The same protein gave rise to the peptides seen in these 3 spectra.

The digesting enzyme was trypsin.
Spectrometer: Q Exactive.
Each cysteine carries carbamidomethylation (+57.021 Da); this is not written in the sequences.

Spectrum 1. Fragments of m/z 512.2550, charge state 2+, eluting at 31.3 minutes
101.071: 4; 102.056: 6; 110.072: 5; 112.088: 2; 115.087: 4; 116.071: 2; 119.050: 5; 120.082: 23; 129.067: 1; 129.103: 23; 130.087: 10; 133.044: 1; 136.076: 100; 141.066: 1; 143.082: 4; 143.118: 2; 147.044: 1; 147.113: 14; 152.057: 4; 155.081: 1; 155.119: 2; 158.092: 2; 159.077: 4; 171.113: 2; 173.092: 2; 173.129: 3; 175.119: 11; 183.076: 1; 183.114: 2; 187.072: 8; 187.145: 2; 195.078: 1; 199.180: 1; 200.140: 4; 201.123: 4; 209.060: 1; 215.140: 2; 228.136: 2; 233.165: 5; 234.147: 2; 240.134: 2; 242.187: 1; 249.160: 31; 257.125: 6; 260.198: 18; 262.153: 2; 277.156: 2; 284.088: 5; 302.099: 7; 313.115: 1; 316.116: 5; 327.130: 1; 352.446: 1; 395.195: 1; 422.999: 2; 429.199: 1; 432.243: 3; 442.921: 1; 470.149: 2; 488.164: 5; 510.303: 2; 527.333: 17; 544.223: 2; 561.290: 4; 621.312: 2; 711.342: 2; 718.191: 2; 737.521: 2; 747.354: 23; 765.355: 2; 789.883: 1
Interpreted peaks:
mz,ion
136.08,Y immonium
249.16,a2+
129.10,y1-H2O+
747.35,y7+
260.20,y2+
147.11,y1+
130.09,y1-NH3+
187.07,internal-GE
302.10,internal-EGD
102.06,E immonium
284.09,internal-EGD-H2O
316.12,internal-GEE
561.29,y5+
159.08,internal-GE-CO
432.24,y4+
171.11,internal-LG
143.12,internal-LG-CO
277.16,b2+
429.20,internal-LGEE
242.19,y2-H2O+
Call: YLGEEGDIK (confidence 95%)

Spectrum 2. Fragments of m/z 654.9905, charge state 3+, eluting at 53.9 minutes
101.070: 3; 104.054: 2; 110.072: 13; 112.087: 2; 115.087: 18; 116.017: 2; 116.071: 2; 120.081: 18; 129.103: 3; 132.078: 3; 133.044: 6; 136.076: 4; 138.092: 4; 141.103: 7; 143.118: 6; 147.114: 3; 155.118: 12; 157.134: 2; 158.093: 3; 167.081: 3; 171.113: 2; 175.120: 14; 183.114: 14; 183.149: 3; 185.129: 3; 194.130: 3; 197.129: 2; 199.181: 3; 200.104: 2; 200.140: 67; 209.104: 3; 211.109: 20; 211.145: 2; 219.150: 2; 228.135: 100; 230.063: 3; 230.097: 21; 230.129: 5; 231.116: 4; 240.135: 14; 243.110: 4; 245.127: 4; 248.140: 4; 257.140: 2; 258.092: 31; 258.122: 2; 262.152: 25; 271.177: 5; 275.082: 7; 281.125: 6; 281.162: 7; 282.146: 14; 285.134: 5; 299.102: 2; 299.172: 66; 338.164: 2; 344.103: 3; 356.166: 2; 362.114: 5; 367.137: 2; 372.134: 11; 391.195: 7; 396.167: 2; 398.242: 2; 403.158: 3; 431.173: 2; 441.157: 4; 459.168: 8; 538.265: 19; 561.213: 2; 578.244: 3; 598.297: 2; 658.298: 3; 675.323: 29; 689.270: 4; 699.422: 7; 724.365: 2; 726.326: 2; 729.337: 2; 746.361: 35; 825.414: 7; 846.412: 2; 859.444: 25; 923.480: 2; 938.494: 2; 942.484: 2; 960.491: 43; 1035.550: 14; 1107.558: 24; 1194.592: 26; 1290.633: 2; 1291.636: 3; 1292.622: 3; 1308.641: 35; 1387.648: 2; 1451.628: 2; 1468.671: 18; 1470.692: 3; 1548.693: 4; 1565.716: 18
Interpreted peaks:
mz,ion
228.14,b2+
200.14,a2+
299.17,b3+
960.49,y8+
746.36,y6+
1308.64,y11+
258.09,internal-PC
675.32,y5+
1194.59,y10+
262.15,y2+
859.44,y7+
1107.56,y9+
230.10,internal-PC-CO
211.11,b2-NH3+
538.27,y4+
120.08,F immonium
1468.67,y12+
1565.72,y13+
282.15,b3-NH3+
175.12,y1+
110.07,H immonium
372.13,internal-PCN
459.17,internal-PCNS
275.08,internal-CN
281.16,b3-H2O+
391.20,y3+
133.04,C(cam) immonium
143.12,internal-AV-CO
271.18,a3+
362.11,internal-CNS
285.13,internal-HF
1548.69,y13-NH3+
245.13,y2-NH3+
209.10,internal-AH
185.13,internal-LA
158.09,y1-NH3+
1291.64,y11-H2O+ iso1
344.10,internal-CNS-H2O
658.30,y5-NH3+
726.33,y12-NH3++
942.48,y8-H2O+
1290.63,y11-H2O+
197.13,internal-VP
257.14,internal-HF-CO
112.09,R-NH3 immonium
398.24,b4+
171.11,internal-AV
157.13,internal-LA-CO
729.34,y6-NH3+
338.16,y5++
Call: NLAVPCNSFTLAHFESR (confidence 99%)
Likely interfering peptide: QFPLTSYDIAR, charge 2, m/z 655.84; its peaks: y6+ 724.37, y7+ 825.41, y8+ 938.49, y9+ 1035.55

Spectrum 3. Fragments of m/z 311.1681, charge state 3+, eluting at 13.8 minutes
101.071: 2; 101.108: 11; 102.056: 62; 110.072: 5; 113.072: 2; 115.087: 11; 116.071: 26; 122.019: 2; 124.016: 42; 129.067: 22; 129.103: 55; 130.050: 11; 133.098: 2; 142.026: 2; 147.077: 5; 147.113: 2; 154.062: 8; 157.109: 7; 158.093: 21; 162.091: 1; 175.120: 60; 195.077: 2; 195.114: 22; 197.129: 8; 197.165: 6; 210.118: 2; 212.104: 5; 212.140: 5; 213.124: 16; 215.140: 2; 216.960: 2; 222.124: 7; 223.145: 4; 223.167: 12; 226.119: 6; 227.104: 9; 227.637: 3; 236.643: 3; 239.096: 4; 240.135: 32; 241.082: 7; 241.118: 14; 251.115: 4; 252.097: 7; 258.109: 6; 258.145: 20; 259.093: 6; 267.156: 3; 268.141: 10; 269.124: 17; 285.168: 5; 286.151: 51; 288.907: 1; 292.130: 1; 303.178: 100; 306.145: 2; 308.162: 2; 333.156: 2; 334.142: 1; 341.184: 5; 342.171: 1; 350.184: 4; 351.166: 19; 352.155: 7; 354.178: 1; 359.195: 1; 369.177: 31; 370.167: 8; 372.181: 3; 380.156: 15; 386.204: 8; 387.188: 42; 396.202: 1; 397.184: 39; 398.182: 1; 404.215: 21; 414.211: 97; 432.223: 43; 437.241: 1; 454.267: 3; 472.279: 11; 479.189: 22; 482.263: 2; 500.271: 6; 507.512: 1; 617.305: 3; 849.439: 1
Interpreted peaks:
mz,ion
303.18,y2+
414.21,y3-H2O+
102.06,E immonium
175.12,y1+
286.15,y2-NH3+
432.22,y3+
387.19,b3+
240.14,b2-H2O+
369.18,b3-H2O+
158.09,y1-NH3+
258.15,b2+
241.12,b2-NH3+
472.28,a4+
101.11,a1+
370.17,b3-NH3+
241.08,internal-EE-H2O
157.11,y1-H2O+
500.27,b4+
259.09,internal-EE
258.11,internal-EQ
285.17,y2-H2O+
101.07,Q immonium
482.26,b4-H2O+
359.20,a3+
Call: KEEIEQR (confidence 98%)

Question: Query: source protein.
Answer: Large ribosomal subunit protein bL9 (rplI, A0AA87NP64, Treponema medium).

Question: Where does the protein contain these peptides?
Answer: YLGEEGDIK (11-19), NLAVPCNSFTLAHFESR (34-50), KEEIEQR (51-57).

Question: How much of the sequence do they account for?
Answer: Sequence coverage is 17% (33 of 199 residues).